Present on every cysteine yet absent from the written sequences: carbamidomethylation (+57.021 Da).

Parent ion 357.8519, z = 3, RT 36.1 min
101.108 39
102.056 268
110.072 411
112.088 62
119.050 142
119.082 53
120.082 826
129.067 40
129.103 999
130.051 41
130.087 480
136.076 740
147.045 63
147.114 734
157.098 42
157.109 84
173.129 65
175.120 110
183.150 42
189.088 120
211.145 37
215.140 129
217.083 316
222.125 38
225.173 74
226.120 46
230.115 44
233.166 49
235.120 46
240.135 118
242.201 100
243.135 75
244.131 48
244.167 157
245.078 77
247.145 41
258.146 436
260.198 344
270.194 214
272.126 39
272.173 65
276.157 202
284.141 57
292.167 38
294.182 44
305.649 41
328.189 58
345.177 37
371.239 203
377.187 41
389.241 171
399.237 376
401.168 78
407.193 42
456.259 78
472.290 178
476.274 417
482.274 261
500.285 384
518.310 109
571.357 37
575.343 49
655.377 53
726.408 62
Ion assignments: 147.11 = y1 +K, 276.16 = y2 +E, 389.24 = y3 +I, 292.17 = b2 +YK, 407.19 = b3 +D, 129.10 = y1-H2O, 130.09 = y1-NH3, 258.15 = y2-H2O, 101.11 = Imm-K, 102.06 = Imm-E, 120.08 = Imm-F, 136.08 = Imm-Y
Putative peptide: YKDEFIEK [95%]
Mods: none
Elemental formula: C50H74N10O16
Calculated monoisotopic mass: 1070.5284 Da
Mass error: +5.1 ppm
Intensity explained: 46%
Backbone bonds with an ion: 5 of 7
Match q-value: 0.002
Source protein: dihydrolipoyllysine-residue succinyltransferase (KGD2, A0A1D8PTH3)
Position in protein: 255-262
Observed mass: 1070.534 Da

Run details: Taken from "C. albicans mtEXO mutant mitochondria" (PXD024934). Organism(s): Candida albicans. Cleaved with trypsin. Acquired on LTQ Orbitrap Elite with HCD.